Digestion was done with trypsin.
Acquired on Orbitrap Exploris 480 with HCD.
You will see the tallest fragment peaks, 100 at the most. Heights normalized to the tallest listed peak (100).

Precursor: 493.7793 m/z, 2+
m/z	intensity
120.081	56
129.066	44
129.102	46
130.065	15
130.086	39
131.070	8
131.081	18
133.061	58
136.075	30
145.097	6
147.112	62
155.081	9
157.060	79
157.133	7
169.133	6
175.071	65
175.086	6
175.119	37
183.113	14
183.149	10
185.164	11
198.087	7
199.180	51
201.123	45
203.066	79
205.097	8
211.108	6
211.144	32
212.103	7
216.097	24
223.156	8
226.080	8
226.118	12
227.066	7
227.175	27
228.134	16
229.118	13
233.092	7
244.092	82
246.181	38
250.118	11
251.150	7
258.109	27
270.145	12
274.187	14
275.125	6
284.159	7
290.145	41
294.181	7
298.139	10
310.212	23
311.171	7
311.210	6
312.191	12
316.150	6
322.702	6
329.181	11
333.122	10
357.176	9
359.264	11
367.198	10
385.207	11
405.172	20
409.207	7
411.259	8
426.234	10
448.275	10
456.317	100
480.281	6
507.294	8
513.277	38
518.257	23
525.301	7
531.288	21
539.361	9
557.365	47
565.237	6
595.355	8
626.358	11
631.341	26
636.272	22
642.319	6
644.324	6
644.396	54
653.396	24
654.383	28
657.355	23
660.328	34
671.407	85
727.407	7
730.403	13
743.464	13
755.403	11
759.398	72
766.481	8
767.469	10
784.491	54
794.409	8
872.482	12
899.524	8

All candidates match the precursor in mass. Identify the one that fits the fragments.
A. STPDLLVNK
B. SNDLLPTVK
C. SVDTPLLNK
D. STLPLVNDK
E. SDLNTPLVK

It's E: SDLNTPLVK.

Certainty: 99%
Fragment matches: 129.102: y1-H2O, 130.086: y1-NH3, 147.112: y1, 175.071: a2, 203.066: b2, 246.181: y2, 294.181: internal TPL-H2O, 298.139: b3-H2O, 310.212: internal PLV, 311.171: internal LNT-H2O, 312.191: internal TPL, 316.150: b3, 329.181: internal LNT, 359.264: y3, 411.259: internal TPLV, 426.234: internal LNTP, 456.317: y4, 557.365: y5, 653.396: y6-H2O, 654.383: y6-NH3, 671.407: y6, 766.481: y7-H2O, 767.469: y7-NH3, 784.491: y7, 899.524: y8
Probable co-eluting peptide: RGIADLEEPTHLK (3+, m/z 493.60): 513.277: b5, 595.355: y5, 626.358: b6, 755.403: b7